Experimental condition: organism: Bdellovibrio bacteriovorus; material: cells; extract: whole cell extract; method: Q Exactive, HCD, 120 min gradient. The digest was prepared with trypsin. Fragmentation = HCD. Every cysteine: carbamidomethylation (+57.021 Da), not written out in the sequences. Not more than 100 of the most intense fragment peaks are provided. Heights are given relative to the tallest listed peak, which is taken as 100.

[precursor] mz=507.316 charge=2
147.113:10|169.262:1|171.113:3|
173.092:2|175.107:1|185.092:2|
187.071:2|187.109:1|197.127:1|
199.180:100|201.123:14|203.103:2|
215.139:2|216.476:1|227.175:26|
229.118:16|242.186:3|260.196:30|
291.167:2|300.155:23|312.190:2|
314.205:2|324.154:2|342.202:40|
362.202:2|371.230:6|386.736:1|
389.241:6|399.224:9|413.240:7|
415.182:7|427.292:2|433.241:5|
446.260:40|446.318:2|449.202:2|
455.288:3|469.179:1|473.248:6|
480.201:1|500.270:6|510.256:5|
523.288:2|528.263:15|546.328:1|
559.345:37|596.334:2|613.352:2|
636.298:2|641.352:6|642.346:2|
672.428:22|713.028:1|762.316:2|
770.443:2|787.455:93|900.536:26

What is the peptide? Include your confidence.
LLDIIGELK
Confidence: firm, 99%

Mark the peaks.
y1 (147.11); int. IG (171.11); int. GE (187.07); a2 (199.18); int. LD-CO (201.12); b2 (227.18); int. LD (229.12); y2-H2O (242.19); y2 (260.20); int. IGE (300.16); a3 (314.21); b3 (342.20); y3-H2O (371.23); y3 (389.24); int. DIIG (399.22); int. IIGE (413.24); a4 (427.29); y4 (446.26); b4 (455.29); y5 (559.35); y6 (672.43); y7 (787.46); y8 (900.54)
Looks chimeric with: TTLTAAITTTLAASGK/3 at m/z 507.62, with b2 (203.10); y3 (291.17); y4 (362.20); y5 (433.24); y6 (546.33)